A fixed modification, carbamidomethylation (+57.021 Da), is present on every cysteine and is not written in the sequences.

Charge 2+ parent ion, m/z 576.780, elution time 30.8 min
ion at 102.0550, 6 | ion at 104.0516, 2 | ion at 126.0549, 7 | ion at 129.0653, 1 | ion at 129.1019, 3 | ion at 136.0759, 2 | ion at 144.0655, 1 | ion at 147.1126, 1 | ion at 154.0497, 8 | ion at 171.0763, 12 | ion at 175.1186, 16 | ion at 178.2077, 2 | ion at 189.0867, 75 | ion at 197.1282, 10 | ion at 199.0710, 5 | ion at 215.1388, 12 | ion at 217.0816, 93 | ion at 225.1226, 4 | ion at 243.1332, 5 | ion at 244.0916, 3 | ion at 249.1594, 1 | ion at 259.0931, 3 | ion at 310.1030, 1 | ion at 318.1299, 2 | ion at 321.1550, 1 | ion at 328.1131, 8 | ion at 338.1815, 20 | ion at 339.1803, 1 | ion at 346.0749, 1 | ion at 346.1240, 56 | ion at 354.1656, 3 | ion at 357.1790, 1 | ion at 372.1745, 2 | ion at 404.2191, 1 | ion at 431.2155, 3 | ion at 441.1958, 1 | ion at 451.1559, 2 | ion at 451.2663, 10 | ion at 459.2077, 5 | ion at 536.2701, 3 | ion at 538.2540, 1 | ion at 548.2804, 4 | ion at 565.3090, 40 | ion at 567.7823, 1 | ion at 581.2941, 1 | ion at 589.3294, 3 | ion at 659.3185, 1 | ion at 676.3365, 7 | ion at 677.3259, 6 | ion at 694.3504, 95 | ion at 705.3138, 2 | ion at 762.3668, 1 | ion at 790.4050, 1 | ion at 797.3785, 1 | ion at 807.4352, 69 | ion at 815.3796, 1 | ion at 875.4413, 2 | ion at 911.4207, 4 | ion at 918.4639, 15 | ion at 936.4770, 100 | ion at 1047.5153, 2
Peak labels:
102.0550	immonium E
136.0759	immonium Y
175.1186	y(1)
189.0867	a(2)
199.0710	b(2)-H2O
215.1388	int EI-CO
217.0816	b(2)
225.1226	int EI-H2O
243.1332	int EI
244.0916	int EN
259.0931	int EE
318.1299	a(3)
321.1550	y(2)-NH3
328.1131	b(3)-H2O
338.1815	y(2)
339.1803	y(2) M+1
346.1240	b(3)
354.1656	int EEI-H2O
357.1790	int IEN
372.1745	int EEI
404.2191	y(6) 2+
431.2155	a(4)
441.1958	b(4)-H2O
451.2663	y(3)
459.2077	b(4)
548.2804	y(4)-NH3
565.3090	y(4)
676.3365	y(5)-H2O
677.3259	y(5)-NH3
694.3504	y(5)
790.4050	y(6)-NH3
807.4352	y(6)
815.3796	b(7)
918.4639	y(7)-H2O
936.4770	y(7)
1047.5153	y(8)-H2O
Possible sequences:
- SEEIENLYR, 0.99
Mods: none | Theoretical neutral mass: 1151.5459 Da | Share of listed intensity explained: 90% | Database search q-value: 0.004 | Neutral mass: 1151.545 Da | Peptide ends: one end was not made by the enzyme | Order not fixed by the main ion series: S1-E2

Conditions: Conditions of this sample: run type: standard; material: synthetic tryptic peptide pool. Spectra were recorded on Orbitrap Fusion ETD using HCD fragmentation. Origin: chemical peptide synthesis.